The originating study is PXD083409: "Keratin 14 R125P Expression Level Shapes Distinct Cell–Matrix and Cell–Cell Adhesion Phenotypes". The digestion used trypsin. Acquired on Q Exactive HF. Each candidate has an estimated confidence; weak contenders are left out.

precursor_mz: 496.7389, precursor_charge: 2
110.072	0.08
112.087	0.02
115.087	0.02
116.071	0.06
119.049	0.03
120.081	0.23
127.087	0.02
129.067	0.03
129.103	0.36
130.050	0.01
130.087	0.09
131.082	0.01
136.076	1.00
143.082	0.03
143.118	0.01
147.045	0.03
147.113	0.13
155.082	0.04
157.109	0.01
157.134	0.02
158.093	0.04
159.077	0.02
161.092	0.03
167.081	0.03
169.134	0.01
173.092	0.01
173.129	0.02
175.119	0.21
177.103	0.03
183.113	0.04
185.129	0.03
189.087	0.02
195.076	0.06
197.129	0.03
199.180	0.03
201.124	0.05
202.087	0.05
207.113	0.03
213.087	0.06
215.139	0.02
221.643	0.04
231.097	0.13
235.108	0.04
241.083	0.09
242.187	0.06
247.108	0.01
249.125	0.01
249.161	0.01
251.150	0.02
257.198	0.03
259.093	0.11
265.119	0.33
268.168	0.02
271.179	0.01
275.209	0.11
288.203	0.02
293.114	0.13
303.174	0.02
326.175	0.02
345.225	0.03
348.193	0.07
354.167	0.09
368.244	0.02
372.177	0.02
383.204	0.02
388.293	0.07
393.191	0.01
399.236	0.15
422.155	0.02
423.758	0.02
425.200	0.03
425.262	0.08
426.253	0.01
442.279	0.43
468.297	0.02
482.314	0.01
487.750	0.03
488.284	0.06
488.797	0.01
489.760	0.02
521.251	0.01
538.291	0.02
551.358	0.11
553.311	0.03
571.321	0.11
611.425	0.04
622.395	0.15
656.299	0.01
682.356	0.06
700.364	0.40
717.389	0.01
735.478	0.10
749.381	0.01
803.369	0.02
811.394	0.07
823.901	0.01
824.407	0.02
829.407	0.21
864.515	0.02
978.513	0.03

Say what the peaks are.
m/z 175.12: y1+
m/z 288.20: y2+
m/z 345.23: y3+
m/z 442.28: y4+
m/z 221.64: y4++
m/z 571.32: y5+
m/z 700.36: y6+
m/z 829.41: y7+
m/z 293.11: b2+
m/z 422.16: b3+
m/z 157.11: y1-H2O+
m/z 158.09: y1-NH3+
m/z 271.18: y2-NH3+
m/z 553.31: y5-H2O+
m/z 682.36: y6-H2O+
m/z 811.39: y7-H2O+
m/z 265.12: a2+
m/z 127.09: internal PG-CO
m/z 155.08: internal PG
m/z 231.10: internal EE-CO
m/z 241.08: internal EE-H2O
m/z 259.09: internal EE
m/z 268.17: internal PGL
m/z 112.09: imm(R-NH3)
m/z 136.08: imm(Y)

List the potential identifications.
YEEEPGLR (0.99)

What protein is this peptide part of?
Periplakin (PPL, O60437), residues 1358 to 1365.

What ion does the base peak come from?
At m/z 136.076: imm(Y), corresponding to the immonium ion of tyrosine.

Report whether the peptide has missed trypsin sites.
None.